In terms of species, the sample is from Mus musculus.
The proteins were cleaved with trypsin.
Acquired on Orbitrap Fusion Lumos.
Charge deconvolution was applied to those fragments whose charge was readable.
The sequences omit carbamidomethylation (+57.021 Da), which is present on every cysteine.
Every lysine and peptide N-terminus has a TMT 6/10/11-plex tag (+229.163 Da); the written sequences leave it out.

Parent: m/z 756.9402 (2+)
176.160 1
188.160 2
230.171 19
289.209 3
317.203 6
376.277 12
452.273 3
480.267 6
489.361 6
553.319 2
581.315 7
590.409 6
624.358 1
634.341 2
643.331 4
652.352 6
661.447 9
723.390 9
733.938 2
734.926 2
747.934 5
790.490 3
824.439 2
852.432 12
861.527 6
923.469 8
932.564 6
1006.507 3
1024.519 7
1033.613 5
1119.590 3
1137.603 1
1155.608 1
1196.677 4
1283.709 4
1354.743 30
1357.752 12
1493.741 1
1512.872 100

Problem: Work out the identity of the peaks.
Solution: {"376.277": "y1", "489.361": "y2", "590.409": "y3", "661.447": "y4", "790.490": "y5", "861.527": "y6", "932.564": "y7", "1033.613": "y8", "1196.677": "y9", "317.203": "b1", "480.267": "b2", "581.315": "b3", "652.352": "b4", "723.390": "b5", "852.432": "b6", "923.469": "b7", "1024.519": "b8", "1137.603": "b9", "634.341": "b4-H2O", "1006.507": "b8-H2O", "1119.590": "b9-H2O", "289.209": "a1", "452.273": "a2", "553.319": "a3", "624.358": "a4", "824.439": "a6", "747.934": "prec-H2O^2+", "1512.872": "prec", "230.171": "tag ion"}

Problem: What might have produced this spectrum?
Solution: SYTAAEATLK
How sure: 0.99

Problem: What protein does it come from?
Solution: Ubiquitin-like modifier-activating enzyme 6 (Uba6, Q8C7R4), residues 522 to 531.

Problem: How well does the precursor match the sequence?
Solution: m/z calculated: 756.9373. Resulting error: +3.8 ppm.

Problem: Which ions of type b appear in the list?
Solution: b1, b2, b3, b4, b5, b6, b7, b8 and b9.